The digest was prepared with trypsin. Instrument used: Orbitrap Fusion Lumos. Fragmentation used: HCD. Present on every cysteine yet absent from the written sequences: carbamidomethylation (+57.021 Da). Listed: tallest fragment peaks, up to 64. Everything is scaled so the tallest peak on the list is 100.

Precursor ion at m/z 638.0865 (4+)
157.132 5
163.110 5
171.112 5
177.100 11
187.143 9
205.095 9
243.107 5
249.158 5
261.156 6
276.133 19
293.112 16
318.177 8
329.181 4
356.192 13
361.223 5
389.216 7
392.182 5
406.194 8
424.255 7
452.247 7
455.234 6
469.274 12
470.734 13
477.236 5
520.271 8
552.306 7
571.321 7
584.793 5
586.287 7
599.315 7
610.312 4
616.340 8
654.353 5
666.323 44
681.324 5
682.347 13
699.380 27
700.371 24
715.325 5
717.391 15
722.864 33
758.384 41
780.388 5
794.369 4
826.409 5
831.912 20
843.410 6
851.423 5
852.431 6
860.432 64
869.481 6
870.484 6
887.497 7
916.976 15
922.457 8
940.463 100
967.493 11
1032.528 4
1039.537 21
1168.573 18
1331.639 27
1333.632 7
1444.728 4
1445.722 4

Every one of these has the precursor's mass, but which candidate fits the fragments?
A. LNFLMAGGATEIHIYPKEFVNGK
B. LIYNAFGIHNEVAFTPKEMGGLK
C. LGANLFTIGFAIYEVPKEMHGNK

Selected: C, LGANLFTIGFAIYEVPKEMHGNK.

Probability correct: 99%
What each peak is: 940.463 (y8), 860.432 (y15++), 666.323 (y11++), 758.384 (y13++), 722.864 (y12++), 699.380 (b7-H2O), 1331.639 (y11), 700.371 (b7-NH3), 1039.537 (y9), 831.912 (y14++), 276.133 (internal GFA), 1168.573 (y10), 293.112 (internal YE), 717.391 (b7), 916.976 (y16++), 470.734 (y8++), 356.192 (b4), 469.274 (b5), 967.493 (y17++), 177.100 (internal GF-CO), 205.095 (internal GF), 318.177 (y3), 406.194 (internal IYE), 922.457 (y8-H2O), 520.271 (y9++), 616.340 (b6), 389.216 (internal IGFA), 599.315 (b6-NH3), 452.247 (b5-NH3), 887.497 (b9), 870.484 (b9-H2O isotope), 869.481 (b9-H2O), 843.410 (y7), 261.156 (y2), 455.234 (y4), 715.325 (y6), 584.793 (y10++), 477.236 (internal AIYE), 243.107 (internal GAN), 171.112 (b2), 851.423 (y15-H2O++), 392.182 (internal YEV), 1445.722 (y12 isotope), 1444.728 (y12), 1032.528 (y18-NH3++)